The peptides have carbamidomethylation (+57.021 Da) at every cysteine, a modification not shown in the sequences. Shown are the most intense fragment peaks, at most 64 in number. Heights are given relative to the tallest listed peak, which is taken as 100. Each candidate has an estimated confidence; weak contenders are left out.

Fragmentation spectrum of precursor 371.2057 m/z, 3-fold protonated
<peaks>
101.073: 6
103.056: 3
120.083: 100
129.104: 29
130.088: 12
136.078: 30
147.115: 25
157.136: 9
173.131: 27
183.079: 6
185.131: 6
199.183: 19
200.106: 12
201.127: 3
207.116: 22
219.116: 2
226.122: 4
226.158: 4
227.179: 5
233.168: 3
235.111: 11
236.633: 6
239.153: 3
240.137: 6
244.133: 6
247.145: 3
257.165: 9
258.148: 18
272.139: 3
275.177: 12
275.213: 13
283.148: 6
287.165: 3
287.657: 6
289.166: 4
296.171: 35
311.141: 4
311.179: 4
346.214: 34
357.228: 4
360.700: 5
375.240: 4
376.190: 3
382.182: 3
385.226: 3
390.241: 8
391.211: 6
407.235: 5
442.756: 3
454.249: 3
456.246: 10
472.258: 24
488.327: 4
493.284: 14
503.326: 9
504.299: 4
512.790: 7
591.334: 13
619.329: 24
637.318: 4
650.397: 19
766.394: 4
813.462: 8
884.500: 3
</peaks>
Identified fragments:
ion	m/z
y1 +K	147.115
y2 +Q	275.177
y3 +A	346.214
y4 +F	493.284
y4^2	247.145
y7^2 +RDF	456.246
y8^2 +L	512.790
b2 +SL	201.127
b3 +R	357.228
b4 +D	472.258
b4^2	236.633
b5 +F	619.329
b6 +F	766.394
y1-18	129.104
y1-17	130.088
y2-18	257.165
y2-17	258.148
b4-18	454.249
a2	173.131
a5	591.334
AQ internal	200.106
FA internal	219.116
RD internal	272.139
LRD internal	385.226
imm(Q)	101.073
imm(F)	120.083
Proposed sequence: SLRDFFAQK (very high)
Mods: none
Molecular formula: C51H78N14O14
Calculated mass: 1110.5822 Da
Error: +11.7 ppm
Backbone bonds with an ion: 8 of 8
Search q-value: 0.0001
Source protein: Lysine--tRNA ligase (lysS, A0A291BXU3)
Protein positions: 195-203
Neutral mass: 1110.595 Da
Order not fixed by the main ion series: none
Likely co-fragmented peptide: LLAYFIDKK (3+), giving b2 227.179, y2 275.213, y3 390.241, y4 503.326, y5 650.397, y6 813.462, y7 884.500

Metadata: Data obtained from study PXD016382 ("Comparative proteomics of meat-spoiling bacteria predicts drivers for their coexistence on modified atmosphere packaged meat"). Sample conditions: material: bacterial cells; medium: meat simulation medium; time: exponential growth phase. Peptides were produced with trypsin as the protease. The mass spectrometer used was Q Exactive HF-X, with HCD as the fragmentation method.